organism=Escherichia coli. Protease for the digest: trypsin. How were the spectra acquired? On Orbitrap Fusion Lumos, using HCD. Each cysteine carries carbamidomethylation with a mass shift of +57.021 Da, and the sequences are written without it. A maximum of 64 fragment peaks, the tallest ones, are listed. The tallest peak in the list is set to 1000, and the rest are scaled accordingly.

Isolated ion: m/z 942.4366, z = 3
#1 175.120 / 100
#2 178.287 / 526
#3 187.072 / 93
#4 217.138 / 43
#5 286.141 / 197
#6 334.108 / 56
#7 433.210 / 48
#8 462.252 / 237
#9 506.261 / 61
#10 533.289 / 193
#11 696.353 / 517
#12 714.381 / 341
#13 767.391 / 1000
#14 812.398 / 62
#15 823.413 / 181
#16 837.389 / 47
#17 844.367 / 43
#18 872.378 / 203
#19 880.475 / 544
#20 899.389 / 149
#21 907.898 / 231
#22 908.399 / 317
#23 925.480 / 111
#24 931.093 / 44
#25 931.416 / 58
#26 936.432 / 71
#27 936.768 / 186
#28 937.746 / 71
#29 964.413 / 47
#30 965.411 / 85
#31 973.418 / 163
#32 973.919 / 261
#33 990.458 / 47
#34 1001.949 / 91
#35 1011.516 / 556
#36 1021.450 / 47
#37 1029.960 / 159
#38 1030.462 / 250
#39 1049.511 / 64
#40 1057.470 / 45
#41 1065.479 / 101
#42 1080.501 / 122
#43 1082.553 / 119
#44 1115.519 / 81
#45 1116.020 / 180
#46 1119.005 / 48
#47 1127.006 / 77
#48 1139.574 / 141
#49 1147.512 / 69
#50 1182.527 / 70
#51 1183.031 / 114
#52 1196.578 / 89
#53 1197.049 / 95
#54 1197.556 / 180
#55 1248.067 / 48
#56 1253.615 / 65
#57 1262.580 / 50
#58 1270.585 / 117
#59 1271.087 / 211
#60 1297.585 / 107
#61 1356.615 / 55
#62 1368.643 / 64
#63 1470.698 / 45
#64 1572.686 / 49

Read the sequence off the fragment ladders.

With m/z 942.4366 and charge 3+, the precursor has a neutral mass of 2824.288 Da.

The y series goes from the C-terminus, and its starting value is water plus a proton (19.018):
y1 175.120: +156.102 = R
y 462.252: +287.132 = possibly M + R, or T + W (order not shown)
y 533.289: +71.037 = A
y 696.353: +163.064 = Y
y 767.391: +71.038 = A
y 880.475: +113.084 = L/I
y 1011.516: +131.041 = M
y 1082.553: +71.037 = A
y 1139.574: +57.021 = G
y 1253.615: +114.041 = N
y 1368.643: +115.028 = D
The whole peptide (MH+) lies 1456.65 above the last y ion, matching a stretch of undetermined residues

b-ion series, N-terminus onward, starting at 1.007 (a proton):
b 187.072: +186.065 = possibly W, or A + D, or E + G (order not shown)
b 286.141: +99.069 = V
b 433.210: +147.069 = F
b 823.413: +390.203 = a stretch of undetermined residues
b 1049.511: +226.098 = possibly E + P (order not shown)
b 1196.578: +147.067 = F
b 1356.615: +160.037 = C(+57.02)
b 1572.686: +216.071 = possibly D + T, or E + S (order not shown)

Joining the ladders at b 1356.615 and y 1368.643: 101.04 = T

These singly charged ions give only part of the sequence: [gap 186.065]VF[gap 390.203][gap 226.098]FCTDNGAMLAYA[gap 287.132]R. Each L may be isoleucine.

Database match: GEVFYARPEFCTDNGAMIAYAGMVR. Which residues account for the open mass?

The gap of 186.065 is GE, calculated 186.064.
The gap of 390.203 is YAR, calculated 390.202.
The gap of 226.098 is PE, calculated 226.095.
The gap of 287.132 is GMV, calculated 287.130.
Whole peptide: calculated 2824.277 Da, measured 2824.288.

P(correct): 99%
Peak assignments:
* 175.120 = y1
* 187.072 = b2
* 286.141 = b3
* 433.210 = b4
* 462.252 = y4
* 506.261 = y9++
* 533.289 = y5
* 696.353 = y6
* 767.391 = y7
* 823.413 = b7
* 872.378 = b15++
* 880.475 = y8
* 899.389 = b16-NH3++
* 907.898 = b16++
* 908.399 = b16++ isotope
* 936.432 = p-H2O+++
* 936.768 = p-NH3+++
* 964.413 = b17-H2O++
* 973.418 = b17++
* 973.919 = b17++ isotope
* 1001.949 = y18++
* 1011.516 = y9
* 1021.450 = b18-NH3++
* 1029.960 = b18++
* 1030.462 = b18++ isotope
* 1049.511 = b9
* 1065.479 = b19++
* 1082.553 = y10
* 1115.519 = y20++
* 1116.020 = y20++ isotope
* 1139.574 = y11
* 1182.527 = b21++
* 1183.031 = b21++ isotope
* 1196.578 = b10
* 1197.049 = y21++
* 1197.556 = y21++ isotope
* 1253.615 = y12
* 1270.585 = y22++
* 1271.087 = y22++ isotope
* 1356.615 = b11
* 1368.643 = y13
* 1572.686 = b13